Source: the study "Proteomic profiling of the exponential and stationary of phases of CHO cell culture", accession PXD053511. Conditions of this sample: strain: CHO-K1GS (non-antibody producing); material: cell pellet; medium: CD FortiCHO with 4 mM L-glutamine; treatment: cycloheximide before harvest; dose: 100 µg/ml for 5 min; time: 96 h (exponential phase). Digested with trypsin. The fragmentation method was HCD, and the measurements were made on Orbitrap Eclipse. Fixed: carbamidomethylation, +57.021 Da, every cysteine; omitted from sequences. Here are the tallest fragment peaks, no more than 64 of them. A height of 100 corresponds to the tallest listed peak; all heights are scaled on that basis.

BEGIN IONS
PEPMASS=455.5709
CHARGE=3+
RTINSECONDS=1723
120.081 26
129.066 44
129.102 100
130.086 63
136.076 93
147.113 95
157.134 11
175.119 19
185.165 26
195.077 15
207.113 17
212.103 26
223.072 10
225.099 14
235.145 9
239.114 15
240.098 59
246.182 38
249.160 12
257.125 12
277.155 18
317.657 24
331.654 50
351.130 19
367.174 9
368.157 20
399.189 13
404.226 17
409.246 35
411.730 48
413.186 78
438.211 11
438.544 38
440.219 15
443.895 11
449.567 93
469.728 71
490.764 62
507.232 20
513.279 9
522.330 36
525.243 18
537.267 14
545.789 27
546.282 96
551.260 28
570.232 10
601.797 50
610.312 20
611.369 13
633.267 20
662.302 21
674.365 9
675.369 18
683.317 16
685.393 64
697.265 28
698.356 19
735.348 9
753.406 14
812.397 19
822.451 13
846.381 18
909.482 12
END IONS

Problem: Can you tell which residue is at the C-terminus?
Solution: K, that is, lysine.

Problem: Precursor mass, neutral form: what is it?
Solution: Subtract 1.00728 from the m/z and multiply the result by 3: 1363.691 Da.

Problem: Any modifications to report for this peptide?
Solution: Modifications to report: none.

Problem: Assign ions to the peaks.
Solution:
147.113 → y1 +K
246.182 → y2 +V
409.246 → y3 +Y
522.330 → y4 +L
685.393 → y5 +Y
822.451 → y6 +H
411.730 → y6^2
909.482 → y7 +S
490.764 → y8^2 +A
257.125 → b2 +QQ
129.102 → y1-18
130.086 → y1-17
545.789 → y9-18^2
546.282 → y9-17^2
610.312 → y10-17^2
239.114 → b2-18
240.098 → b2-17
367.174 → b3-18
368.157 → b3-17
438.211 → b4-18
525.243 → b5-18
662.302 → b6-18
331.654 → b6-18^2
413.186 → b7-18^2
469.728 → b8-18^2
551.260 → b9-18^2
449.567 → precursor-18^3
225.099 → int(SH)
249.160 → int(YL-28)
277.155 → int(YL)
440.219 → int(YLY)
136.076 → imm. Y

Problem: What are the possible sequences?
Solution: QQQASHYLYVK
Assignment confidence: very strong

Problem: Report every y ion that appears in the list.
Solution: y1, y2, y3, y4, y5, y6, y7 and y8.

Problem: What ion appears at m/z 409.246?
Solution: mz=409.246; ion=y3; description=the last 3 residues (YVK), charge 1+

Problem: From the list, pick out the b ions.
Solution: b2.

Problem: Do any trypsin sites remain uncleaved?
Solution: Missed sites: 0.